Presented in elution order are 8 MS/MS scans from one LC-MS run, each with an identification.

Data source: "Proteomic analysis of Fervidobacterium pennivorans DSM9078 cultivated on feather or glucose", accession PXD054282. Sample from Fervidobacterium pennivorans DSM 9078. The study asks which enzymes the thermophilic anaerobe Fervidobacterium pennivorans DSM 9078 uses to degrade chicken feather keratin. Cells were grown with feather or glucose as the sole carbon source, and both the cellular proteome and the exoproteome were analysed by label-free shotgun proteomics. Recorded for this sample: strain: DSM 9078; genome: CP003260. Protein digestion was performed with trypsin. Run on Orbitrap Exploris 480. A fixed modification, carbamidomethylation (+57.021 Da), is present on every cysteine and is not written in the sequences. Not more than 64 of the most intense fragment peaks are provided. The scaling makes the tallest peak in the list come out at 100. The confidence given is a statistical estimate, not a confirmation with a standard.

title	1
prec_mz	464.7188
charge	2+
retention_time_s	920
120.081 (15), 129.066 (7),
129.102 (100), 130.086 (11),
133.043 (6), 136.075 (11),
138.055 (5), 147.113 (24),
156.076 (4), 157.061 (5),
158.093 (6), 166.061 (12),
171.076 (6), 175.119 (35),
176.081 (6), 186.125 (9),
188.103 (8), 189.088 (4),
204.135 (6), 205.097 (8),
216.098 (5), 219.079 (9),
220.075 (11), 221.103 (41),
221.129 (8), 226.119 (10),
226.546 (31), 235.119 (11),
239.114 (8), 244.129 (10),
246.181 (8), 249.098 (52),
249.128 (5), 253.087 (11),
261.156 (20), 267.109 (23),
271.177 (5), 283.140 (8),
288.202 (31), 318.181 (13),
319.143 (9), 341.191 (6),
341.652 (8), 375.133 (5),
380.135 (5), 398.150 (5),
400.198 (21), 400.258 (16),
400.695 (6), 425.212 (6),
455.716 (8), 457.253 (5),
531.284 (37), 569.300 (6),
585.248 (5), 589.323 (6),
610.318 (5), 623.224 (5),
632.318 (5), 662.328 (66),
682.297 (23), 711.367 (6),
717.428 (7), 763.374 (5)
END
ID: EHMNELR (99%)
Ion assignments: y1-NH3 (158.093) | y1 (175.119) | a2 (239.114) | b2-H2O (249.098) | b2 (267.109) | y2-NH3 (271.177) | y2 (288.202) | internal MNE (375.133) | b3-H2O (380.135) | b3 (398.150) | y6++ (400.198) | prec-H2O++ (455.716) | y4 (531.284) | b5-H2O (623.224) | y5 (662.328)

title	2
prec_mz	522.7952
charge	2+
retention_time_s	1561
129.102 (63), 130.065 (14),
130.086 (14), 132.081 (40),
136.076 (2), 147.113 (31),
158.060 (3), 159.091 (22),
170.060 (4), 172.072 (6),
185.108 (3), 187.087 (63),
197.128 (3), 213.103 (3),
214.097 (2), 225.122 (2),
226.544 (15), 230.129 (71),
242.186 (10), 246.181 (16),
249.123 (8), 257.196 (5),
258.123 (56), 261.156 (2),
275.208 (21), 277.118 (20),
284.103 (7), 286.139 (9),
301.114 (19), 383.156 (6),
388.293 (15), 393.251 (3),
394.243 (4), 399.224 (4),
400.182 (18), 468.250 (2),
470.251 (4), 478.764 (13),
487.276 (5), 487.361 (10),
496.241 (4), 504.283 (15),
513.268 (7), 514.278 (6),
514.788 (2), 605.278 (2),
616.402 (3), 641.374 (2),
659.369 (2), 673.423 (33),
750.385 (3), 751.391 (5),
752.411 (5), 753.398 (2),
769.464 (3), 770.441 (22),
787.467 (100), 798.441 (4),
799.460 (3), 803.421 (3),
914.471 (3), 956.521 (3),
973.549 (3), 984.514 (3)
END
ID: AWNGEVLKK (99%)
Ion assignments: y1-H2O (129.102) | y1-NH3 (130.086) | y1 (147.113) | imm(W) (159.091) | internal NG (172.072) | a2 (230.129) | internal LK (242.186) | y2-H2O (257.196) | b2 (258.123) | y2 (275.208) | internal GEV (286.139) | internal NGE (301.114) | y3 (388.293) | internal GEVL (399.224) | internal NGEV (400.182) | y8-NH3++ (478.764) | y8++ (487.276) | y4 (487.361) | prec-NH3++ (514.278) | y5 (616.402) | y6 (673.423) | y7-H2O (769.464) | y7-NH3 (770.441) | y7 (787.467) | y8-NH3 (956.521) | y8 (973.549)

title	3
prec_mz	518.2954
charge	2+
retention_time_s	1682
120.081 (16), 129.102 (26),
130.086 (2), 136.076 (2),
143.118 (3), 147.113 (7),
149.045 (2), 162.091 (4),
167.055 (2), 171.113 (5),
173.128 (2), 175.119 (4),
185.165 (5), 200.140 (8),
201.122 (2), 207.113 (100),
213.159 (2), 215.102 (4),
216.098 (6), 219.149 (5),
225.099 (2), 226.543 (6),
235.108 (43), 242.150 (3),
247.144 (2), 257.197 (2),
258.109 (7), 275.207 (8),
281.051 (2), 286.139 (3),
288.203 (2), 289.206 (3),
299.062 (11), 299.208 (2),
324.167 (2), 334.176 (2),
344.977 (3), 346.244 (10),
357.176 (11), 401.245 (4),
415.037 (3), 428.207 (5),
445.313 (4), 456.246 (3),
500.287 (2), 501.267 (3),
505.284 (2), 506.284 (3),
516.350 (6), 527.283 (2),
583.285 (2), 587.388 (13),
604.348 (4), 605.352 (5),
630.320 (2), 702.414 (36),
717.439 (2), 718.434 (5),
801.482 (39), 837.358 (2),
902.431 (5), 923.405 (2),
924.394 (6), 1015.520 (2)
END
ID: SFVDAAVAKK (99%)
Ion assignments: imm(F) (120.081) | y1-H2O (129.102) | y1-NH3 (130.086) | internal AV-CO (143.118) | y1 (147.113) | internal AV (171.113) | internal AK (200.140) | a2 (207.113) | internal VD (215.102) | internal FV-CO (219.149) | b2 (235.108) | internal AAV (242.150) | internal FV (247.144) | y2-H2O (257.197) | internal DAA (258.109) | y2 (275.207) | internal VDA (286.139) | internal VAK (299.208) | b3 (334.176) | y3 (346.244) | internal VDAA (357.176) | y8++ (401.245) | y4 (445.313) | y5 (516.350) | y6 (587.388) | y7 (702.414) | y8 (801.482)

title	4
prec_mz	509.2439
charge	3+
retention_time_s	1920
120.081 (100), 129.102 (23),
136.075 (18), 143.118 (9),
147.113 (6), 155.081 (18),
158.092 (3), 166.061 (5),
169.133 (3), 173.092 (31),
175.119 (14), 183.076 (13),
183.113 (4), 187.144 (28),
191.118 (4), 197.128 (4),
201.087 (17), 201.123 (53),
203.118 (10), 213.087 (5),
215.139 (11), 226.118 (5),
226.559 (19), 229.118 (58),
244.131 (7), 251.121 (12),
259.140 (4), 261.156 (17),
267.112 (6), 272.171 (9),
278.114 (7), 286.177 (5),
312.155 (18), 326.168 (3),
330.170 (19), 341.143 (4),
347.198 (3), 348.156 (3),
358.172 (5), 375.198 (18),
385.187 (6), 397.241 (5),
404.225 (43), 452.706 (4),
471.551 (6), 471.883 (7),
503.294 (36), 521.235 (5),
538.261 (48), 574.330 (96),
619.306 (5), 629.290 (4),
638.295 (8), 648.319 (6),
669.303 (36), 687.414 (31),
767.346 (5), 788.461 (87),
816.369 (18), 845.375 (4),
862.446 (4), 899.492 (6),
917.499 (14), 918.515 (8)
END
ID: IHELEHENYWR (90%)
Ion assignments: imm(Y) (136.075) | y1-NH3 (158.092) | y1 (175.119) | y6++ (452.706) | y10+++ (471.551) | y10+++ isotope (471.883) | y9-H2O++ (629.290) | y4 (638.295) | y5 (767.346)
Another precursor seems to contribute: EAFMYNNK (2+), giving y1 (147.113) | b2 (201.087) | y2 (261.156) | b3 (348.156) | y3 (375.198) | y4 (538.261) | y5 (669.303) | y6 (816.369)

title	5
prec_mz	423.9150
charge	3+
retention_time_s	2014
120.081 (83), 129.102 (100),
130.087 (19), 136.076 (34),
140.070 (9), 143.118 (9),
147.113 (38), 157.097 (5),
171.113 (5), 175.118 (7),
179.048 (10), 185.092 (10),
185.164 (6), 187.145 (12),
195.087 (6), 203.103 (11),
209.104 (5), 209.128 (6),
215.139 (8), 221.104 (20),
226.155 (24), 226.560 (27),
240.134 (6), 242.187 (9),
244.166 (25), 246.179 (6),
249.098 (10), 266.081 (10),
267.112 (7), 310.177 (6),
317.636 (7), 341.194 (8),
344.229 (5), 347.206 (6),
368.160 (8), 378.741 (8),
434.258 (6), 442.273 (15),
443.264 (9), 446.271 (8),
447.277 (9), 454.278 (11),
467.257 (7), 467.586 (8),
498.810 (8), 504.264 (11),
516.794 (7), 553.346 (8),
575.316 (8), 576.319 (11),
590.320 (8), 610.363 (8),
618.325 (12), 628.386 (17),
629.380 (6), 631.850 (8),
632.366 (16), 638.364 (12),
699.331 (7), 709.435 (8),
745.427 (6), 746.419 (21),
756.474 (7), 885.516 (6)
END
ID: KFGEVGVVIGHK (99%)
Ion assignments: imm(F) (120.081) | y1-H2O (129.102) | y1-NH3 (130.087) | y1 (147.113) | y3 (341.194) | y4 (454.278) | y5 (553.346) | b6 (618.325) | y7 (709.435)

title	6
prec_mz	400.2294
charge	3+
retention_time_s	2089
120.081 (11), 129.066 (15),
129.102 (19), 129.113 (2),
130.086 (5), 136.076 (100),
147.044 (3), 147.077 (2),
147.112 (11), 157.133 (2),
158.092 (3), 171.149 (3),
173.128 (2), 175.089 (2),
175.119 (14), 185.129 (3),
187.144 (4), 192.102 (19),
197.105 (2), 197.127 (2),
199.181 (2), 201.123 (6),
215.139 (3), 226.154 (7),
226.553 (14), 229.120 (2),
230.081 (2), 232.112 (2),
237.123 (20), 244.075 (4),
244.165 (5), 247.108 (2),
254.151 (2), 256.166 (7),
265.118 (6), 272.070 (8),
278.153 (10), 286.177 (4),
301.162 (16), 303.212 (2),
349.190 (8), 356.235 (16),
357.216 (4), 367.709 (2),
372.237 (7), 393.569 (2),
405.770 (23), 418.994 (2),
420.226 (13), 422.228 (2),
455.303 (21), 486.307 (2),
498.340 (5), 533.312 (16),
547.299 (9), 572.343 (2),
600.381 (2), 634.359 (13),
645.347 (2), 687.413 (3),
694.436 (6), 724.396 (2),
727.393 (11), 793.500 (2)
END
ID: ECVVGRPILR (99%)
Ion assignments: imm(R) (129.113) | y1-NH3 (158.092) | y1 (175.119) | b2-H2O (272.070) | y6++ (356.235) | y9+++ (357.216) | y7++ (405.770) | y8++ (455.303) | y4 (498.340) | y6-NH3 (694.436) | y7-NH3 (793.500)
Another precursor seems to contribute: YTIAAMK (2+), giving y1 (147.112) | b2 (265.118) | y2 (278.153) | y3 (349.190) | y4 (420.226) | y5 (533.312) | y6 (634.359)

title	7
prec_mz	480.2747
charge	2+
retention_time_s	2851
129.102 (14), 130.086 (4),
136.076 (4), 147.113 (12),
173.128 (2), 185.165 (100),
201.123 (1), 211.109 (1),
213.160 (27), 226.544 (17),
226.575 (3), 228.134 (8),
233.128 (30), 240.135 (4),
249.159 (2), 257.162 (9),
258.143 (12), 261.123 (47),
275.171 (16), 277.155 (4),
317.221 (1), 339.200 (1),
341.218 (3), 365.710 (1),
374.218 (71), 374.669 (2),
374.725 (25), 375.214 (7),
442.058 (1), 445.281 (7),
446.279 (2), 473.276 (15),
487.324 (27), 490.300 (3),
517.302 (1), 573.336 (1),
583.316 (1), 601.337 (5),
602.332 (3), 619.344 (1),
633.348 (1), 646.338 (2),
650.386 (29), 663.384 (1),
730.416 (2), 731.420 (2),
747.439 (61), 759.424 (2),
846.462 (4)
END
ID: LSIEAEGLK (90%)
Ion assignments: y1-H2O (129.102) | y1-NH3 (130.086) | y1 (147.113) | a2 (173.128) | b2 (201.123) | y3 (317.221) | y5 (517.302) | y6 (646.338) | y7 (759.424) | y8 (846.462)

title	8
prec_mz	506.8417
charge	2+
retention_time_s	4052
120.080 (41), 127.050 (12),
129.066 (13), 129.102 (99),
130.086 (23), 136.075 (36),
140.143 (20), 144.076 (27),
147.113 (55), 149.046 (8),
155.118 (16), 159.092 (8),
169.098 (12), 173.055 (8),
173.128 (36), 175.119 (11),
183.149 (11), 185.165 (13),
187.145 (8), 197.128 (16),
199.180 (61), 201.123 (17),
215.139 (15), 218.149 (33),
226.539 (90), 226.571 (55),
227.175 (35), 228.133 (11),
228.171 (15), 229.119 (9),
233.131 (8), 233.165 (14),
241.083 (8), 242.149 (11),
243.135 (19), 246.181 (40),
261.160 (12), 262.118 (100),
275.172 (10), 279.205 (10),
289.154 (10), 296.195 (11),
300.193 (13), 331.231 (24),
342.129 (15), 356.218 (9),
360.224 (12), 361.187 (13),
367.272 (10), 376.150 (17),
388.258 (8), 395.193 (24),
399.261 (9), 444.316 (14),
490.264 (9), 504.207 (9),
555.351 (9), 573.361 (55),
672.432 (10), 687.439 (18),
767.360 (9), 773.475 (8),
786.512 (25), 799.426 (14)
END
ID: ILVSIVIQK (98%)
Ion assignments: y1-H2O (129.102) | y1-NH3 (130.086) | y1 (147.113) | a2 (199.180) | b2 (227.175) | y2 (275.172) | y3 (388.258) | y6 (687.439) | y7 (786.512)